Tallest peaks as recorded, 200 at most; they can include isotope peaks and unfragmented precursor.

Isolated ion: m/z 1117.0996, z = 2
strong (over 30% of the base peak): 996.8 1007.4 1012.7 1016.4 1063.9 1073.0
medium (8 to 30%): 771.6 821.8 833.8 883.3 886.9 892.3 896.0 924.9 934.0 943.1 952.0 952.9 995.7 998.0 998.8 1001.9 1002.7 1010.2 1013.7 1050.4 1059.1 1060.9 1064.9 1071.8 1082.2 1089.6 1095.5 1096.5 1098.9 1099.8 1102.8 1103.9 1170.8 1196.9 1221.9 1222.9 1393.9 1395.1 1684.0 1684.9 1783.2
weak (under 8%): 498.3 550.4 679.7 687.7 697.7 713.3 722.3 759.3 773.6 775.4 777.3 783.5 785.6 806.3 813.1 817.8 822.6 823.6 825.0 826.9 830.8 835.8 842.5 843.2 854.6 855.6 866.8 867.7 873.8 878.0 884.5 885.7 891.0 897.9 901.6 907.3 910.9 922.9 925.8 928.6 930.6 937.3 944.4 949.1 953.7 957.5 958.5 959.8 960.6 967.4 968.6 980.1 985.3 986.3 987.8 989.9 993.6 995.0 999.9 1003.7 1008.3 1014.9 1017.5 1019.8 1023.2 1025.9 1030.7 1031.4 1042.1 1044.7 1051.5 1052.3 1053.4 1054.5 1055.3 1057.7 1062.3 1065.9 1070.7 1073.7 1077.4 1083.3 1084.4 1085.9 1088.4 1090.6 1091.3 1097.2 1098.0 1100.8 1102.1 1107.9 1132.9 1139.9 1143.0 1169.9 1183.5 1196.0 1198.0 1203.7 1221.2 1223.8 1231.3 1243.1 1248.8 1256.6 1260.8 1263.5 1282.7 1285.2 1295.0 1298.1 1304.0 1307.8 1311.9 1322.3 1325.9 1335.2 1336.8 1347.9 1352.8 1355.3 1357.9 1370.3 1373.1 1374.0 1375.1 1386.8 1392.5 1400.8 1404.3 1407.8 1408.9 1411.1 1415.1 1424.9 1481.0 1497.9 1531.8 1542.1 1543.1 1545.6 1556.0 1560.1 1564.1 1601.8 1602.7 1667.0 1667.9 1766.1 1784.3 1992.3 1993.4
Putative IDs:
- QIPLARFGEPSDVSSVVTFLA 99%
PTMs: none
Formula: C102H161N25O31
Error: +2.5 ppm
Cleavages seen: 10 of 20
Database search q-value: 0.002
Precursor neutral mass: 2232.185 Da
Cleavage: one end was not made by the enzyme
Residues whose order the peaks leave open: Q1-I2, P3-F7, G8-E9, P10-S11, D12-V13, S15-V16, T18-F19
Peak identities:
mz,ion
550.4,y5
823.6,y8
995.7,b9-NH3
996.8,y19 2+
1012.7,b9
1013.7,b9 isotope
1016.4,b19 2+
1063.9,b20-H2O 2+
1073.0,b20 2+
1196.9,b11
1198.0,b11 isotope
1203.7,y12-H2O
1221.9,y12
1222.9,y12 isotope
1393.9,b13-NH3
1407.8,y14
1408.9,y14 isotope
1497.9,b14
1684.0,b16
1684.9,b16 isotope
1783.2,b17
1784.3,b17 isotope

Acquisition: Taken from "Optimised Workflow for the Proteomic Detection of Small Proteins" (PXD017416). The sample originates from Bacillus subtilis subsp. subtilis str. 168. Sample details: strain: 168 trp+; material: cells (intracellular proteins); extract: Lys-C digest; method: LTQ Orbitrap Elite, CID. Precursor fragmentation: CID. The fragment scans are low resolution (about ±0.5 m/z).